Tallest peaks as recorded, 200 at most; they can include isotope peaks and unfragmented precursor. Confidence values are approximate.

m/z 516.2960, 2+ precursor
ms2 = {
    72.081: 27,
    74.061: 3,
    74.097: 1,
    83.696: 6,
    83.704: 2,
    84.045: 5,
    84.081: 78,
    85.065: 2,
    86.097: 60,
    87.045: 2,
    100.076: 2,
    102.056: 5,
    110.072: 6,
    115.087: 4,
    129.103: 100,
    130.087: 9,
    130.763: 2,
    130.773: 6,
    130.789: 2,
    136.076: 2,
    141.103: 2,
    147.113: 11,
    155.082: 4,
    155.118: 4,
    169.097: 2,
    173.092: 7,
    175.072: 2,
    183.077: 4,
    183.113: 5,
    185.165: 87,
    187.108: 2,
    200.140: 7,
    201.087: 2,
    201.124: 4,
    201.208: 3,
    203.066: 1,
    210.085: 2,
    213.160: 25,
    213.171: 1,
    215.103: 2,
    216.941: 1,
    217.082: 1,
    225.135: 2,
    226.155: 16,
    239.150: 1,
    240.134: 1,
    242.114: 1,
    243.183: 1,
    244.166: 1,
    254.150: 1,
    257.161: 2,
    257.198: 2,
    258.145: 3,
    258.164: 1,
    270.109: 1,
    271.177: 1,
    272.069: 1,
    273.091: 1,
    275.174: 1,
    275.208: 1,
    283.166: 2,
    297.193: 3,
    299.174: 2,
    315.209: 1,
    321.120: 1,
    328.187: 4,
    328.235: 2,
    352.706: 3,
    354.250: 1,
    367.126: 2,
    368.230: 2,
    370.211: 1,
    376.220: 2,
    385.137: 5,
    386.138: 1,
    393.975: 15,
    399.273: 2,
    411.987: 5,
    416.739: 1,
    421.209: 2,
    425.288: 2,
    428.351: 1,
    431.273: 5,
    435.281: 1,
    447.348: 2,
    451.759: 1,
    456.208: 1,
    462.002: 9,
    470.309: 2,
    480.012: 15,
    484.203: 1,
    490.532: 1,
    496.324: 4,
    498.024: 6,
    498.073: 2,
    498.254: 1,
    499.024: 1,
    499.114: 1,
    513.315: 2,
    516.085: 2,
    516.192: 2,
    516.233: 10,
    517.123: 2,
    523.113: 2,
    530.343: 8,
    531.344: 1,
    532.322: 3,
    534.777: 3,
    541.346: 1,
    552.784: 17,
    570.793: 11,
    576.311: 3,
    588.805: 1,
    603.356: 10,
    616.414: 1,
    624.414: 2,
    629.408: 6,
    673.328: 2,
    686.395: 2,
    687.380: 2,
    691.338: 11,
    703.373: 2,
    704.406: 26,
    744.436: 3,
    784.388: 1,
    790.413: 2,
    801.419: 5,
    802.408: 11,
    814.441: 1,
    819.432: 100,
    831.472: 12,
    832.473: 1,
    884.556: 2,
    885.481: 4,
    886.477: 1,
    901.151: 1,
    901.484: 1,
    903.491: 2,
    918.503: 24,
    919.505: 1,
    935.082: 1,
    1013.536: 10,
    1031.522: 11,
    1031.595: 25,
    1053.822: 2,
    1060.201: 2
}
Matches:
1. LVDTARTQK, 99%
Molecular formula: C43H78N14O15
Precursor error: +0.3 ppm
Share of listed intensity explained: 62%
Backbone bonds with an ion: 8 of 8
Organism: Homo sapiens
Precursor neutral mass: 1030.577 Da
Order not shown by the fragments: none
Peak labels:
147.113  y1
275.174  y2
376.220  y3
532.322  y4
603.356  y5
704.406  y6
352.706  y6++
819.432  y7
918.503  y8
213.160  b2
328.187  b3
885.481  b8
129.103  y1-H2O
130.087  y1-NH3
257.161  y2-H2O
258.145  y2-NH3
686.395  y6-H2O
687.380  y6-NH3
801.419  y7-H2O
802.408  y7-NH3
370.211  b7-H2O++
185.165  a2
155.082  int. TA-H2O
173.092  int. TA
187.108  int. VD-CO
215.103  int. VD
217.082  int. DT
72.081  immonium V
74.061  immonium T
84.045  immonium Q-NH3
84.081  immonium K-NH3
86.097  immonium L/I
258.164  y2-H2O iso1
886.477  b8 iso1
919.505  y8 iso1

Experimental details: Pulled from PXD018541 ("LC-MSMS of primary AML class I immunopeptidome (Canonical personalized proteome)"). The sample derives from Homo sapiens. Experimental condition: material: leukemic blasts; clinical group: acute myeloid leukemia; extract: MHC class I peptides. There was no protease digestion in this experiment. Instrument of acquisition: Q Exactive HF.